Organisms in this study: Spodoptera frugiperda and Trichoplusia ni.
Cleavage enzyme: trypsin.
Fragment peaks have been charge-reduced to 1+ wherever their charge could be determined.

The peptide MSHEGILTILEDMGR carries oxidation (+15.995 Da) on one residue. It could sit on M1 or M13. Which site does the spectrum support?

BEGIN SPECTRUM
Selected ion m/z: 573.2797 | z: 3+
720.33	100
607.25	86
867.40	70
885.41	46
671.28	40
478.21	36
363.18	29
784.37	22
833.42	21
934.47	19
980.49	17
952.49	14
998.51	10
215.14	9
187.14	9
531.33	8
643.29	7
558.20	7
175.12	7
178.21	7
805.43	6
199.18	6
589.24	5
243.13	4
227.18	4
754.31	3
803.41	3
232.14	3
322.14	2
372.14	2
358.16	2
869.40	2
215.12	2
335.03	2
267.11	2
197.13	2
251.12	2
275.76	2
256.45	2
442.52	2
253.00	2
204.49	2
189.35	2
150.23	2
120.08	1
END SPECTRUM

M1 is the modified position, so the peptide reads M(+15.99)SHEGILTILEDMGR. Supporting ion data: y5 at 607.25, y6 at 720.33 and b8 at 885.41. Fit: M1, not M13.

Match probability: 99%
Ions assigned: y6 = 720.33 | y5 = 607.25 | b8-H2O = 867.40 | b8 = 885.41 | b6 = 671.28 | y4 = 478.21 | y3 = 363.18 | b7 = 784.37 | y7 = 833.42 | y8 = 934.47 | b9-H2O = 980.49 | b9 = 998.51 | int LT = 215.14 | int LT-CO = 187.14 | a6 = 643.29 | b5 = 558.20 | y1 = 175.12 | int IL-CO = 199.18 | y5-H2O = 589.24 | int LE = 243.13 | int IL = 227.18 | y2 = 232.14 | b3 = 372.14 | int LED = 358.16 | y2-NH3 = 215.12 | int LT-H2O = 197.13